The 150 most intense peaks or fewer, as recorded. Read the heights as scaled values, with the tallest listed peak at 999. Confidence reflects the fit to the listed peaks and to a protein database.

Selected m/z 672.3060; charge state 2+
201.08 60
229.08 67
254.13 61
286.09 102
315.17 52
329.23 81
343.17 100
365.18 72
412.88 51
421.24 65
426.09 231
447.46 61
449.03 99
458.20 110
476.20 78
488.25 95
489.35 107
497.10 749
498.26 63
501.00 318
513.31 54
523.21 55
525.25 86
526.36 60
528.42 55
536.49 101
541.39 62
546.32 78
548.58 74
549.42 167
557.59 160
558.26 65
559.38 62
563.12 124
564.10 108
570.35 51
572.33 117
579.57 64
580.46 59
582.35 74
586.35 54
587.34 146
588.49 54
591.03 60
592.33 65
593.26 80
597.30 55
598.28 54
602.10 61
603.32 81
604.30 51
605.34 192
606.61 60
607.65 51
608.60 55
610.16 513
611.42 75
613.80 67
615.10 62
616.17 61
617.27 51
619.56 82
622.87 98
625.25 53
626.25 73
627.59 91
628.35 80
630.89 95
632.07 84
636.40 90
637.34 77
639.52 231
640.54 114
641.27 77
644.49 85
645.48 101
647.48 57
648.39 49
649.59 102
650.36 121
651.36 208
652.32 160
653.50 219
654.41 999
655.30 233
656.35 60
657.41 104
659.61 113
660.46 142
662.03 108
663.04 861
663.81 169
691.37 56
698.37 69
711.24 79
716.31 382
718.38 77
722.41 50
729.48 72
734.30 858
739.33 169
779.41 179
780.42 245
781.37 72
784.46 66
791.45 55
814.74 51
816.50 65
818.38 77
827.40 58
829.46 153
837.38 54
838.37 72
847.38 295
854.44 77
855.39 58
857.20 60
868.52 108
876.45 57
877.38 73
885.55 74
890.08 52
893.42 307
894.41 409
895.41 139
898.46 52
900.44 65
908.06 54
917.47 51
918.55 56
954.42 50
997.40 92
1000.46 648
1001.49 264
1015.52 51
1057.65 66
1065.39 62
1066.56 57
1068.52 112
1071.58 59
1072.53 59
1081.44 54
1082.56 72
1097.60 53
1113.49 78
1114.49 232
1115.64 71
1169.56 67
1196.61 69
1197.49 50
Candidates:
1. [-17.0265]-QAQDAIEEEATR (99%)
Mods: cyclisation to pyroglutamate on the N-terminus; Molecular formula: C54H86N16O24; Calculated mass: 1342.6001 Da; Precursor mass error: -2.0 ppm; Backbone bonds with an ion: 8 of 11; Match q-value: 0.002; Observed mass: 1342.597 Da; Order taken from the database: Q1-D4
Peak assignments: 476.20 y4, 605.34 y5, 734.30 y6, 847.38 y7, 426.09 b4, 497.10 b5, 610.16 b6, 739.33 b7, 997.40 b9, 1068.52 b10, 1169.56 b11, 458.20 y4-H2O, 900.44 y8-H2O, 1015.52 y9-H2O, 592.33 b6-H2O, 593.26 b6-NH3, 663.04 p-H2O^2, 498.26 b5 M+1

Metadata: Proteins were subjected to digestion with trypsin. MS/MS on LTQ Orbitrap Velos, fragmentation by CID. Fragment tolerance: 0.5 m/z.